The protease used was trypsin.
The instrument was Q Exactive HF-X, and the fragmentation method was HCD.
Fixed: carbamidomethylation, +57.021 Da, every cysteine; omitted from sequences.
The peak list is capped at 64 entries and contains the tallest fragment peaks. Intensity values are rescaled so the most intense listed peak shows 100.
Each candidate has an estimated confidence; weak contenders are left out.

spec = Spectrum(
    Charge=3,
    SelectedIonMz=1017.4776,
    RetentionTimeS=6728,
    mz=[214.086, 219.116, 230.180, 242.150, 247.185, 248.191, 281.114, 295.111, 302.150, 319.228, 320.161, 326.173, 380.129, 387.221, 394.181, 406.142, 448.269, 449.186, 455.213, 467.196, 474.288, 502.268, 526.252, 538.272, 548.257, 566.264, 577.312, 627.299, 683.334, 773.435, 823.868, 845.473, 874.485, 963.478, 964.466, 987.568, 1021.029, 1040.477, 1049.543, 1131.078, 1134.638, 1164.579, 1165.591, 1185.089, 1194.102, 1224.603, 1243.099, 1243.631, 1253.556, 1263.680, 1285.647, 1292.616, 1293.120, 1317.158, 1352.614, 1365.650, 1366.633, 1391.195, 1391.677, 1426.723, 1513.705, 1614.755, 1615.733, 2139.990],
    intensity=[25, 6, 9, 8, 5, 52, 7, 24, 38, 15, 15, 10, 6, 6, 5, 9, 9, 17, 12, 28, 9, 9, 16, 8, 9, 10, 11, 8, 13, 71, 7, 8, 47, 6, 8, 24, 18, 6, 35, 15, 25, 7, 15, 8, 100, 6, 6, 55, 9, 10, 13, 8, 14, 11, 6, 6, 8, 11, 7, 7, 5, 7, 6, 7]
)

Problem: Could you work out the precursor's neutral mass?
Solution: (m/z − 1.00728) × 3 = 3049.411 Da.

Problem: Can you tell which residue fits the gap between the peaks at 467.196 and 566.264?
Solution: Gap: 99.068 | Match: valine (V) | Residue mass: 99.068

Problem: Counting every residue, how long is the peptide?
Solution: Peptide length = 26 residues.

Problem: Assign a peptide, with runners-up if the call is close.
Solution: {"ATFM(ox)VGS(ph)YGPR(+6)PEEYEFLTPVEEAPK(+4)": "99%"}

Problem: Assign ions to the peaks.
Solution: {"y2-H2O": 230.180, "y2": 248.191, "int FM(ox)": 295.111, "b3-H2O": 302.150, "y3": 319.228, "b3": 320.161, "int PVE": 326.173, "y7 2+": 387.221, "int FM(ox)V": 394.181, "y4": 448.269, "b4-H2O": 449.186, "int PVEE": 455.213, "b4": 467.196, "b5-CH4SO": 502.268, "int PVEEA": 526.252, "a5": 538.272, "b5-H2O": 548.257, "b5": 566.264, "y5": 577.312, "y7": 773.435, "y8": 874.485, "y9": 987.568, "y17 2+": 1021.029, "y18 2+": 1049.543, "y19 2+": 1131.078, "y10": 1134.638, "y20-H3PO4 2+": 1165.591, "y21-H3PO4 2+": 1194.102, "y22-H3PO4 2+": 1243.631, "y11": 1263.680, "y22 2+": 1292.616, "y22 2+ iso1": 1293.120, "y23-H3PO4 2+": 1317.158}